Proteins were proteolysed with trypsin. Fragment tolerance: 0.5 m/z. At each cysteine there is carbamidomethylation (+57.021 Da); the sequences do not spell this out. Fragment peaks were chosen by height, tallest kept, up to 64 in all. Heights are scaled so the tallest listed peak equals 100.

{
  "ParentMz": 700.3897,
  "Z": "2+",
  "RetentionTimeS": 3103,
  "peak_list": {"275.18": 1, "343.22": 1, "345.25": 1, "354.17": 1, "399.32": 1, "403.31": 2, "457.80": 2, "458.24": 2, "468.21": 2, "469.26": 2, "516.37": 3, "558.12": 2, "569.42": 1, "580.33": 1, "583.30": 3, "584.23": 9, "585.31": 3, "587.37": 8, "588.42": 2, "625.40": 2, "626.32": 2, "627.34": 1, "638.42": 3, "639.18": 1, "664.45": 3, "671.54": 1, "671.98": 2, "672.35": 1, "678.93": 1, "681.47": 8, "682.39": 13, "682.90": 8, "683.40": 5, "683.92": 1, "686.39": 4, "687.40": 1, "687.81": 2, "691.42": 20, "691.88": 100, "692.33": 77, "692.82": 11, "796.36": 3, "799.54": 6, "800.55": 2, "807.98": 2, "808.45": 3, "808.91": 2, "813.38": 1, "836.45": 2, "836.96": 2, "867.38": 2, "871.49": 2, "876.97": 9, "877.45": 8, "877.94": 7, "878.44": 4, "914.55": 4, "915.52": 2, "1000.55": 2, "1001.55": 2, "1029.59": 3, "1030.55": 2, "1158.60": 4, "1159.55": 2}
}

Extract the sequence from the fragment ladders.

Precursor m/z = 700.3897, charge = 2+, neutral mass = 1398.765 Da.

Reading from the C-terminal end, the y series starts at water plus a proton (19.018):
y2 275.18: +256.16 = a gap consistent with K/Q + K/Q
y3 403.31: +128.13 = K/Q
y4 516.37: +113.06 = L/I
y5 587.37: +71.00 = A
y7 799.54: +212.17 = a gap that fits D + P, or L/I + V (order open)
y8 914.55: +115.01 = D
y9 1029.59: +115.04 = D
y10 1158.60: +129.01 = E
Remainder from the last y ion to MH+: 241.17 = a gap that fits K/Q + L/I (order open)

So far the sequence reads <241.17>EDD<212.17>AL(K/Q)<256.16>, with masses in place of the unread parts. L = Leu or Ile.

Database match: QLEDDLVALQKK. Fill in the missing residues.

The gap of 241.17 is QL, calculated 241.143.
The gap of 212.17 is LV, calculated 212.152.
The gap of 256.16 is KK, calculated 256.190.
Calculated mass 1398.772 Da; observed 1398.765 Da.

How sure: confident
What each peak is:
- y2, 275.18
- y3, 403.31
- y8++, 457.80
- b4-H2O, 468.21
- b4-NH3, 469.26
- y4, 516.37
- b5-H2O, 583.30
- b5-NH3, 584.23
- b5-NH3 13C, 585.31
- y5, 587.37
- y5 13C, 588.42
- prec-H2O++, 691.42
- prec-NH3++, 692.33
- b7-NH3, 796.36
- y7, 799.54
- y7 13C, 800.55
- b7, 813.38
- y8, 914.55
- y8 13C, 915.52
- y9, 1029.59
- y9 13C, 1030.55
- y10, 1158.60
- y10 13C, 1159.55